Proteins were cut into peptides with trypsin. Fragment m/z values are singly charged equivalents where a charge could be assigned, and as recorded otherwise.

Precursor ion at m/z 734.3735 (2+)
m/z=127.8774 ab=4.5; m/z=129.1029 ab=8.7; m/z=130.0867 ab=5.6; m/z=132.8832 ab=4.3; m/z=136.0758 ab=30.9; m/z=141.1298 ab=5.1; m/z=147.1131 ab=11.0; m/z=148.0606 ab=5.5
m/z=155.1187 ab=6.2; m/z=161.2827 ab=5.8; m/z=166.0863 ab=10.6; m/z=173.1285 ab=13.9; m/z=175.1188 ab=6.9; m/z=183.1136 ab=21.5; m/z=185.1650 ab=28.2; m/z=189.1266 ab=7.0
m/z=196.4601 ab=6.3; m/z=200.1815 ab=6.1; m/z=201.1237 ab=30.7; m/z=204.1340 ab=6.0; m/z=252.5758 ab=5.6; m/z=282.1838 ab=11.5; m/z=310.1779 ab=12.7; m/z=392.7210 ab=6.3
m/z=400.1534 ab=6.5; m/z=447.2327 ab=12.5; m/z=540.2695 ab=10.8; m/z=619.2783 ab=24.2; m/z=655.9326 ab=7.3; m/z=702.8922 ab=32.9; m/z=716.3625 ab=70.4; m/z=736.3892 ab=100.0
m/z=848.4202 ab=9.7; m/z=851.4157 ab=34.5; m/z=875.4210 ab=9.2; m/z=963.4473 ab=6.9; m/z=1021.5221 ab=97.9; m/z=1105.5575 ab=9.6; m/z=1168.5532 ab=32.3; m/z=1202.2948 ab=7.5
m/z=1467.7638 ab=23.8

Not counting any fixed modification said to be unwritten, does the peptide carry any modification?
Yes, list oxidation on M4.

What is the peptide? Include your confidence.
VTVM(ox)GLDPVTEYK
Probability correct: 0.99

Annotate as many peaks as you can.
129.1029 -> y(1)-H2O | 130.0867 -> y(1)-NH3 | 136.0758 -> immonium Y | 147.1131 -> y(1) | 173.1285 -> a(2) | 183.1136 -> b(2)-H2O | 201.1237 -> b(2) | 282.1838 -> b(3)-H2O | 310.1779 -> y(2) | 447.2327 -> b(4) | 540.2695 -> y(4) | 736.3892 -> y(6) | 851.4157 -> y(7) | 1021.5221 -> y(9) | 1168.5532 -> y(10)

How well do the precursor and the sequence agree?
The error is -0.2 ppm, given a calculated m/z of 734.3736.

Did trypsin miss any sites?
No missed sites.

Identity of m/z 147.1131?
m/z 147.1131: y(1), the last residue (K), charge 1+.

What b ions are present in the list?
b2 and b4.